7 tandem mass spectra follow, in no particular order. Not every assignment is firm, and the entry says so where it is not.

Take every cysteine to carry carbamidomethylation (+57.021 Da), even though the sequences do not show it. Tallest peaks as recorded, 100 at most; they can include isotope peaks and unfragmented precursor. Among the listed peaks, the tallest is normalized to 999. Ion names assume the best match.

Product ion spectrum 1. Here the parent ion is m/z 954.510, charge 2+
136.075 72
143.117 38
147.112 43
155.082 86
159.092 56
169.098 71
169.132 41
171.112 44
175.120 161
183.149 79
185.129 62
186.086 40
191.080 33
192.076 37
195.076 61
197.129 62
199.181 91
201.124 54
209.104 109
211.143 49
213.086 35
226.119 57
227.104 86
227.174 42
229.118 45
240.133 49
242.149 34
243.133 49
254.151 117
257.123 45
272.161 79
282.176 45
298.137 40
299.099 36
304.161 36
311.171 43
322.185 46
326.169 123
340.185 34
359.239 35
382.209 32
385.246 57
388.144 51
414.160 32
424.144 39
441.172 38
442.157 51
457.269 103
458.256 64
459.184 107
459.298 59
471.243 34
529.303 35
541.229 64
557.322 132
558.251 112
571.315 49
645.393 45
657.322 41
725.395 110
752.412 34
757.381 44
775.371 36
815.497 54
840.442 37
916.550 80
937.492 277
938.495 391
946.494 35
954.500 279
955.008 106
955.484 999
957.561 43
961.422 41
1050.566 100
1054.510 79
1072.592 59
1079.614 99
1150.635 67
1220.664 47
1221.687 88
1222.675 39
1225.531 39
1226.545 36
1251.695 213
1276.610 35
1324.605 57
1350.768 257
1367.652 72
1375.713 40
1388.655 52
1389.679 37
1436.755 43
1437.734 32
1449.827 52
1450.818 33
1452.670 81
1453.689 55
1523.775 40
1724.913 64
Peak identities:
  147.11 y1 +K
  459.30 y4 +AQL
  645.39 y6 +SV
  815.50 y8 +GL
  916.55 y9 +T
  1079.61 y10 +Y
  1150.64 y11 +A
  1251.70 y12 +T
  1350.77 y13 +V
  1449.83 y14 +V
  388.14 b4
  459.18 b5 +A
  558.25 b6 +V
  657.32 b7 +V
  752.41 y15-NH3(2+)
  299.10 b3-H2O
  441.17 b5-H2O
  442.16 b5-NH3
  541.23 b6-NH3
  242.15 internal AAV
  254.15 internal VTA-H2O
  272.16 internal VTA
  136.08 imm(Y)
Likeliest peptide: NSN[+0.9840]AAVVTAYTGLSVAQLK (prob. 0.80); or N[+0.9840]SNAAVVTAYTGLSVAQLK (prob. 0.15)

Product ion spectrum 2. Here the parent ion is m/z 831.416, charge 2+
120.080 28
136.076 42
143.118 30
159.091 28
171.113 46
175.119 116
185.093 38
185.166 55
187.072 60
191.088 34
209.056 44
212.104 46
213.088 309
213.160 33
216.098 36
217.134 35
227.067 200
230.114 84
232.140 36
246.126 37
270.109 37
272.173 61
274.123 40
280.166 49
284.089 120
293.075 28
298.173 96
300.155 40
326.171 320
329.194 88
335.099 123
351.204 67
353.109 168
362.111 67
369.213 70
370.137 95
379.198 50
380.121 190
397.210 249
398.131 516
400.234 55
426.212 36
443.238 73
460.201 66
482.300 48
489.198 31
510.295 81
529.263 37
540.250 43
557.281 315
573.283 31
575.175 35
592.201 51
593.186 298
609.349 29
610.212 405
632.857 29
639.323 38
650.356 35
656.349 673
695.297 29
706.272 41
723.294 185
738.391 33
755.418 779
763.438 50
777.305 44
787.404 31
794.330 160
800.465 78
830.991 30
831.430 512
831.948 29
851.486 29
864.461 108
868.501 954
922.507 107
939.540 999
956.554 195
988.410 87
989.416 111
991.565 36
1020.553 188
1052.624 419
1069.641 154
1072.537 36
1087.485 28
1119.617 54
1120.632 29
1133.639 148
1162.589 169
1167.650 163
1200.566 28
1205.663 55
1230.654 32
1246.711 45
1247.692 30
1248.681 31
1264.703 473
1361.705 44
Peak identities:
  175.12 y1 +R
  272.17 y2 +P
  329.19 y3 +G
  443.24 y4 +N
  557.28 y5 +N
  656.35 y6 +V
  755.42 y7 +V
  868.50 y8 +L
  939.54 y9 +A
  1052.62 y10 +L
  1167.65 y11 +D
  1264.70 y12 +P
  632.86 y12(2+)
  227.07 b2 +EN[-17.0265]
  284.09 b3 +G
  398.13 b4 +N
  610.21 b6 +PD
  723.29 b7 +L
  794.33 b8 +A
  426.21 y4-NH3
  540.25 y5-NH3
  639.32 y6-NH3
  738.39 y7-NH3
  922.51 y9-NH3
  209.06 b2-H2O
  380.12 b4-H2O
  592.20 b6-H2O
  593.19 b6-NH3
  706.27 b7-NH3
  777.31 b8-NH3
  370.14 a4
  695.30 a7
  185.09 internal PD-CO
  185.17 internal LV-CO
  212.10 internal NP
  213.09 internal PD
  213.16 internal LV
  300.16 internal DLA
  326.17 internal PDL
  397.21 internal PDLA
  510.30 internal PDLAL
Likeliest peptide: EN[-17.0265]GNPDLALVVNNGPR (prob. 0.70)

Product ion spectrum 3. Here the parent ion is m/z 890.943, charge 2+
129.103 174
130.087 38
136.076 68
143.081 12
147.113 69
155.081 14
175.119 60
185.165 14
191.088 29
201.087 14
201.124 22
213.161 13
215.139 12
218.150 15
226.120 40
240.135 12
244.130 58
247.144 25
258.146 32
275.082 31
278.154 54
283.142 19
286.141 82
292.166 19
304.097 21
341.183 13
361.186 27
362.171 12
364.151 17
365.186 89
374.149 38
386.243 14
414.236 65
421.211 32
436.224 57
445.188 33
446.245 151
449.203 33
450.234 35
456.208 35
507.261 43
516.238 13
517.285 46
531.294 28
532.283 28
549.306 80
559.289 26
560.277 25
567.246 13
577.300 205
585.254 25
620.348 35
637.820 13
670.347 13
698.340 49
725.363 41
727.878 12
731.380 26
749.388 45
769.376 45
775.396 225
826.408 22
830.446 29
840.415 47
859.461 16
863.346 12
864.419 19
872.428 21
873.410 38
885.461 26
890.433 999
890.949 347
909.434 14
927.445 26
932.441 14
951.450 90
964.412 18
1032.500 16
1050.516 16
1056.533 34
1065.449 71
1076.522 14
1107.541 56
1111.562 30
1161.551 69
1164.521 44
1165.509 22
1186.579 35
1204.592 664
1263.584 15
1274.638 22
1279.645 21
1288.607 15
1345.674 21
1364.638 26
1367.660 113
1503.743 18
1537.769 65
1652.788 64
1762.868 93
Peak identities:
  147.11 y1 +K
  278.15 y2 +M
  365.19 y3 +S
  436.22 y4 +A
  507.26 y5 +A
  620.35 y6 +L
  749.39 y7 +E
  864.42 y8 +D
  951.45 y9 +S
  1050.52 y10 +V
  1107.54 y11 +G
  1204.59 y12 +P
  1367.66 y13 +Y
  1537.77 y15 +GL
  769.38 y15(2+)
  1652.79 y16 +N[+0.9840]
  244.13 b2 +KN[+0.9840]
  414.24 b4 +GL
  577.30 b5 +Y
  731.38 b7 +PG
  830.45 b8 +V
  1032.50 b10 +SD
  1161.55 b11 +E
  1274.64 b12 +L
  637.82 b12(2+)
  1345.67 b13 +A
  1503.74 b15 +AS
  129.10 y1-H2O
  130.09 y1-NH3
  1186.58 y12-H2O
  226.12 b2-H2O
  283.14 b3-H2O
  559.29 b5-H2O
  560.28 b5-NH3
  450.23 b9-H2O(2+)
  386.24 a4
  549.31 a5
  890.95 p(2+)
  143.08 internal AA
  155.08 internal PG
  286.14 internal N[+0.9840]GL
  341.18 internal PGVS
  449.20 internal N[+0.9840]GLY
  456.21 internal PGVSD
  585.25 internal PGVSDE
  136.08 imm(Y)
Likeliest peptide: KN[+0.9840]GLYPGVSDELAASMK (prob. 0.99)
Calculated mass: 1779.8713 Da

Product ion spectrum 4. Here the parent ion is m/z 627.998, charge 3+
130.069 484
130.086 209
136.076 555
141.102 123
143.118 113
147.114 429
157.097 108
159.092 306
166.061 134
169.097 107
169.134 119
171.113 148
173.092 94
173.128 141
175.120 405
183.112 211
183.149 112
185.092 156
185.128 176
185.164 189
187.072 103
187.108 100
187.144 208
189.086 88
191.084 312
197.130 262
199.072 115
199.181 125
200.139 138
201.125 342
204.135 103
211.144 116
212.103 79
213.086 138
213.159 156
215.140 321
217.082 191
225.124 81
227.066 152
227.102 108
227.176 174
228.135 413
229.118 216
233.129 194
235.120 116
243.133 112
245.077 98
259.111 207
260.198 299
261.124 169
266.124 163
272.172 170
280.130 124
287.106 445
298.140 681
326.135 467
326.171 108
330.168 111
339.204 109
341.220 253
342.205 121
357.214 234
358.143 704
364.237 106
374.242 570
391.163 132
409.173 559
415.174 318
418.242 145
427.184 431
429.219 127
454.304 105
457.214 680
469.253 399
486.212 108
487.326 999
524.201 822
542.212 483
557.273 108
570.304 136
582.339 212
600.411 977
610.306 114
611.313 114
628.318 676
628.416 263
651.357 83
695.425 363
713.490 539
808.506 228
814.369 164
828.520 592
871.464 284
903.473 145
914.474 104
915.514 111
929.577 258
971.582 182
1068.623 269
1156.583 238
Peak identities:
  147.11 y1 +K
  204.14 y2 +G
  469.25 y4 +HQ
  582.34 y5 +I
  695.43 y6 +L
  808.51 y7 +I
  971.58 y8 +Y
  1068.62 y9 +P
  287.11 b2 +[+26.0157]-ME
  358.14 b3 +A
  457.21 b4 +V
  570.30 b5 +L
  814.37 b7 +ED
  130.09 y1-NH3
  187.11 y2-NH3
  130.07 a1
  259.11 a2
  429.22 a4
  342.21 internal VLE
  364.24 internal LIH
  136.08 imm(Y)
Likeliest peptide: [+26.0157]-MEAVLEDPYILIHQGK (prob. 0.90)
Calculated mass: 1880.9706 Da

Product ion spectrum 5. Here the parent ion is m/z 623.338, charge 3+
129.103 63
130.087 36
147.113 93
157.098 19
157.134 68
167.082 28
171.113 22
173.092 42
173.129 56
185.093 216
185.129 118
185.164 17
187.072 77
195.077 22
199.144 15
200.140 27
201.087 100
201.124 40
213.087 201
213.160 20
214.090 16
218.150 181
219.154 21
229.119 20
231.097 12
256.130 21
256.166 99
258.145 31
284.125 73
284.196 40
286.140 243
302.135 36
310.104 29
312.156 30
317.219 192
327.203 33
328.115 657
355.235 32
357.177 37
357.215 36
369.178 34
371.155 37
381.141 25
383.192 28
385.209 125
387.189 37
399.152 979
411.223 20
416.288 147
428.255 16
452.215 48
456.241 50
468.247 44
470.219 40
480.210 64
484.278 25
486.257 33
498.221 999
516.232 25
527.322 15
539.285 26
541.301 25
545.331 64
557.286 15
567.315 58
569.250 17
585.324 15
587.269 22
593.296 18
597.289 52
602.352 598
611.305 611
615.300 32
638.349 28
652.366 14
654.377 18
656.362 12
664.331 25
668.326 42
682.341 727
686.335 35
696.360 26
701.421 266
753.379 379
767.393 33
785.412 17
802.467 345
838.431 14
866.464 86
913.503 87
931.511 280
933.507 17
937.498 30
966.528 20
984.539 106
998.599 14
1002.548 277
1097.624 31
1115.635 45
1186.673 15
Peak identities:
  147.11 y1 +K
  218.15 y2 +A
  317.22 y3 +V
  416.29 y4 +V
  545.33 y5 +E
  602.35 y6 +G
  701.42 y7 +V
  802.47 y8 +T
  931.51 y9 +E
  1002.55 y10 +A
  1115.64 y11 +L
  1186.67 y12 +A
  213.09 b2 +[+26.0157]-DA
  328.12 b3 +D
  399.15 b4 +A
  498.22 b5 +V
  611.31 b6 +L
  682.34 b7 +A
  753.38 b8 +A
  866.46 b9 +L
  937.50 b10 +A
  129.10 y1-H2O
  130.09 y1-NH3
  200.14 y2-H2O
  201.12 y2-NH3
  527.32 y5-H2O
  585.32 y6-NH3
  913.50 y9-H2O
  984.54 y10-H2O
  1097.62 y11-H2O
  195.08 b2-H2O
  310.10 b3-H2O
  381.14 b4-H2O
  480.21 b5-H2O
  593.30 b6-H2O
  664.33 b7-H2O
  185.09 a2
  371.16 a4
  157.10 internal VG
  157.13 internal LA-CO
  171.11 internal AV
  173.09 internal AE-CO
  185.13 internal LA
  185.16 internal VL-CO
  187.07 internal AD
  199.14 internal VV
  201.09 internal AE
  213.16 internal VL
  229.12 internal EV
  231.10 internal ET
  256.17 internal LAA
  258.15 internal TVG
  284.13 internal AET-H2O
  284.20 internal AVL
  286.14 internal DAV
  302.14 internal AET
  327.20 internal AALA
  355.24 internal AVLA
  357.18 internal ADAV
  385.21 internal ALAE
  387.19 internal ETVG
  214.09 b2+i
  219.15 y2+i
Likeliest peptide: [+26.0157]-DADAVLAALAETVGEVVAK (prob. 0.90)
Calculated mass: 1866.9939 Da

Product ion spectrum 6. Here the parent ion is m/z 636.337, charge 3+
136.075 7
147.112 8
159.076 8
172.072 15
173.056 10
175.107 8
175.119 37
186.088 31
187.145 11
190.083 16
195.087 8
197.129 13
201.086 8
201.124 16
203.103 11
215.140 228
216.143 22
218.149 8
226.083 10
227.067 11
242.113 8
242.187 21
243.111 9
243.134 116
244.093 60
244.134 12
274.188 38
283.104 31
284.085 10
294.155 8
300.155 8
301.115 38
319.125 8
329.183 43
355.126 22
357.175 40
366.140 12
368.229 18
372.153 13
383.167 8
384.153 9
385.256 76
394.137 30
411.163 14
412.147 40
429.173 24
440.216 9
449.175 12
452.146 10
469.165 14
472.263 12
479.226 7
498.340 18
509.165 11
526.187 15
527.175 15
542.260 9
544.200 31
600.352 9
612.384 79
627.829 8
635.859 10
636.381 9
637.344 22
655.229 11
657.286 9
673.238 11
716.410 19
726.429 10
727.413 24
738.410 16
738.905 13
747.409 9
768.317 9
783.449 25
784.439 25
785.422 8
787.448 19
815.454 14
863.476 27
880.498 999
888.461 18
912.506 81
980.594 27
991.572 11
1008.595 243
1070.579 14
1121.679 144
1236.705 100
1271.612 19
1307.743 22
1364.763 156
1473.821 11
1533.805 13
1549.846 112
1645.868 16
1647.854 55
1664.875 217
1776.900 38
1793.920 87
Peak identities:
  175.12 y1 +R
  385.26 y3 +PL
  498.34 y4 +L
  612.38 y5 +N
  726.43 y6 +N
  783.45 y7 +G
  880.50 y8 +P
  1008.60 y9 +K
  1121.68 y10 +I
  1236.71 y11 +D
  1307.74 y12 +A
  1364.76 y13 +G
  1549.85 y15 +GQ
  1664.88 y16 +N[+0.9840]
  1793.92 y17 +E
  243.13 b2 +IE
  368.23 y3-NH3
  863.48 y8-NH3
  991.57 y9-NH3
  738.41 y14-NH3(2+)
  1647.85 y16-NH3
  1776.90 y17-NH3
  888.46 y17-H2O(2+)
  768.32 b8-H2O
  215.14 a2
  172.07 internal GN
  173.06 internal N[+0.9840]G
  186.09 internal GQ
  242.19 internal IK
  243.11 internal GQG
  244.09 internal GAD
  300.16 internal ADI
  301.12 internal N[+0.9840]GQ
  357.18 internal GADI
  372.15 internal QGAD
  383.17 internal PGNN
  216.14 a2+i
  738.91 y14-NH3(2+)+i
Likeliest peptide: IEN[+0.9840]GQGADIKPGNNLPLR (prob. 0.95)
Calculated mass: 1905.9908 Da

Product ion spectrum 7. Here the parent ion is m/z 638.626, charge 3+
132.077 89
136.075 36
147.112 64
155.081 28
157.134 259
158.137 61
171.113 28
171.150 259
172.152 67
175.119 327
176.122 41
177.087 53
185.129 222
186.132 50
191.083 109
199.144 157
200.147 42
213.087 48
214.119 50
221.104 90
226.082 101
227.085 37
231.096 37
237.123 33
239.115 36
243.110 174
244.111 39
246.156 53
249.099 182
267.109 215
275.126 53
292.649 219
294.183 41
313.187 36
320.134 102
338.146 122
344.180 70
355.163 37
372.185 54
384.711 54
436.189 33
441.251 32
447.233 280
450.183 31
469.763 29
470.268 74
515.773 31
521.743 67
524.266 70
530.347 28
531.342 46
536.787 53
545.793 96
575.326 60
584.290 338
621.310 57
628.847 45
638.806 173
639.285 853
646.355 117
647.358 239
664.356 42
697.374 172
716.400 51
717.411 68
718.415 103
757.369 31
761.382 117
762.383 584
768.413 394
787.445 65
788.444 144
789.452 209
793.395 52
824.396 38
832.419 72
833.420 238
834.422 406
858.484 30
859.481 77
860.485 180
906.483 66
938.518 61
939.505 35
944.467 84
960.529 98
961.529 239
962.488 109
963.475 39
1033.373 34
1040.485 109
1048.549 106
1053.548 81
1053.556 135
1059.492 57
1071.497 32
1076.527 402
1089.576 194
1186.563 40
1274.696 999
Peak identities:
  175.12 y1 +R
  447.23 y4 +GNT
  584.29 y5 +H
  292.65 y5(2+)
  697.37 y6 +L
  768.41 y7 +A
  384.71 y7(2+)
  441.25 y8(2+) +I
  938.52 y9 +G
  469.76 y9(2+)
  1053.55 y10 +N[+0.9840]
  267.11 b2 +EH
  338.15 b3 +A
  1033.37 b10
  249.10 b2-H2O
  320.13 b3-H2O
  239.12 a2
  176.12 y1+i
Likeliest peptide: EHAM[+15.9949]GSTMN[+0.9840]GIALHGNTR (prob. 0.75); or EHAMGSTM[+15.9949]N[+0.9840]GIALHGNTR (prob. 0.20)

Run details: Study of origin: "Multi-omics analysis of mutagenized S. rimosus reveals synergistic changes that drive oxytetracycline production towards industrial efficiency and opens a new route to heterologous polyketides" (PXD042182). The biological material was derived from Streptomyces rimosus subsp. rimosus. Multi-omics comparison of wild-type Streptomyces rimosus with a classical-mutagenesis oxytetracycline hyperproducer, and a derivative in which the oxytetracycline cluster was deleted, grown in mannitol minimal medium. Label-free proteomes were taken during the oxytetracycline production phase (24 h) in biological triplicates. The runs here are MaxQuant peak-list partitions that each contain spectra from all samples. Protease for the digest: trypsin. Recorded on Q Exactive HF. These are deconvoluted peaks, so an ion of higher charge, the precursor included, can appear at its 1+ m/z.